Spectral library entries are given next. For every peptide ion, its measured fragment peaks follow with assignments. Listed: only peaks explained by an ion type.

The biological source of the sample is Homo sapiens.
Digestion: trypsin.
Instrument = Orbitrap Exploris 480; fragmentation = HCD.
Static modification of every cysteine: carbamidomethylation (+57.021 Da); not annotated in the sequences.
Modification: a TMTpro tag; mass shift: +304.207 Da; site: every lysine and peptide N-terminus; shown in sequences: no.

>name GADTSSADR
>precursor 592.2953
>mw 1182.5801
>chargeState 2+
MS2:
112.087 ... 7 [R-NH3 immonium]
157.108 ... 4 [y1-H2O]
158.092 ... 17 [y1-NH3]
175.118 ... 100 [y1]
273.119 ... 12 [y2-NH3]
362.236 ... 5 [b1]
431.188 ... 3 [y4-NH3]
433.272 ... 9 [b2]
448.214 ... 8 [y4]
535.247 ... 5 [y5]
548.298 ... 32 [b3]
583.292 ... 14 [precursor-H2O 2+]
618.283 ... 4 [y6-H2O]
636.294 ... 76 [y6]
649.346 ... 8 [b4]
718.368 ... 5 [b5-H2O]
736.378 ... 7 [b5]
751.321 ... 5 [y7]
805.401 ... 8 [b6-H2O]
822.357 ... 6 [y8]
823.411 ... 5 [b6]
1009.473 ... 16 [b8]
Confidence: 0.99

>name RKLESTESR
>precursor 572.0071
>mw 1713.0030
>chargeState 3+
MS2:
112.087 ... 6 [R-NH3 immonium]
158.092 ... 8 [y1-NH3]
175.118 ... 47 [y1]
245.124 ... 5 [y2-NH3]
262.150 ... 100 [y2]
305.214 ... 6 [cleaved tag]
461.314 ... 4 [b1]
566.002 ... 13 [precursor-H2O 3+]
566.331 ... 51 [precursor-NH3 3+]
568.373 ... 5 [b4 2+]
579.271 ... 14 [y5]
627.352 ... 5 [y8 2+]
718.424 ... 7 [b7-NH3 2+]
726.935 ... 31 [b7 2+]
821.399 ... 5 [y7]
Confidence: 0.99

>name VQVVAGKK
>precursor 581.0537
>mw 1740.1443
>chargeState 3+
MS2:
305.214 ... 98 [cleaved tag]
376.287 ... 35 [a1]
404.282 ... 100 [b1]
451.319 ... 95 [y1]
470.825 ... 34 [y3 2+]
506.343 ... 33 [y4 2+]
532.341 ... 78 [b2]
555.877 ... 23 [y5 2+]
603.415 ... 22 [a3]
605.409 ... 21 [y6 2+]
631.409 ... 61 [b3]
669.439 ... 82 [y7 2+]
730.478 ... 41 [b4]
801.514 ... 24 [b5]
940.643 ... 50 [y3]
1011.681 ... 50 [y4]
1110.748 ... 43 [y5]
Confidence: 0.99